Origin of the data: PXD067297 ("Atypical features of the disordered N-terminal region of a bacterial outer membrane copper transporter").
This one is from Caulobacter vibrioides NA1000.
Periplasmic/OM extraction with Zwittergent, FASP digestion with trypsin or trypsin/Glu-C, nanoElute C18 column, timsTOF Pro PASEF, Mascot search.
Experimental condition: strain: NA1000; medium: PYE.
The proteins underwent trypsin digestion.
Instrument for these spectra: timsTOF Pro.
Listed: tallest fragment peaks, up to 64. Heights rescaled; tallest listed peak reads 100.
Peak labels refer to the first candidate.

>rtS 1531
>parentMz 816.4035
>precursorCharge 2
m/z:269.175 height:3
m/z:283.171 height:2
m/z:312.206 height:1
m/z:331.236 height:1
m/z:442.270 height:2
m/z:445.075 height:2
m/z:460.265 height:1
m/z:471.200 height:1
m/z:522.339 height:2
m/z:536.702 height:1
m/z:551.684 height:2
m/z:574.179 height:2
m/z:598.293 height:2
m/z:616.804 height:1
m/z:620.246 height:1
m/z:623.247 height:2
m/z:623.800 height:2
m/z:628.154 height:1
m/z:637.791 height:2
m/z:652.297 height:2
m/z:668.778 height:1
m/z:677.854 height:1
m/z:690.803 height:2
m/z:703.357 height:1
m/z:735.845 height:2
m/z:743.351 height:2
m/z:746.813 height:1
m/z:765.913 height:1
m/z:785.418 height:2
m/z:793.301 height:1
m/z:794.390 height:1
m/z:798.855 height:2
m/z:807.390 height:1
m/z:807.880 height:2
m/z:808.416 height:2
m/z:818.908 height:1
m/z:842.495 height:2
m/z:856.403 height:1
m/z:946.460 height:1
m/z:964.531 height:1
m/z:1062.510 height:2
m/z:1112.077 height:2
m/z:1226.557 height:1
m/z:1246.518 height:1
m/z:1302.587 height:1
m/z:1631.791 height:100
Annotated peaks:
* 331.236 = y3 +IAK
* 703.357 = y7
* 743.351 = b15 2+
* 442.270 = y4-H2O
* 807.390 = precursor-H2O 2+
* 807.880 = precursor-NH3 2+
* 1631.791 = precursor
Peptide: KMGAPLTDDGADEIAK (60%)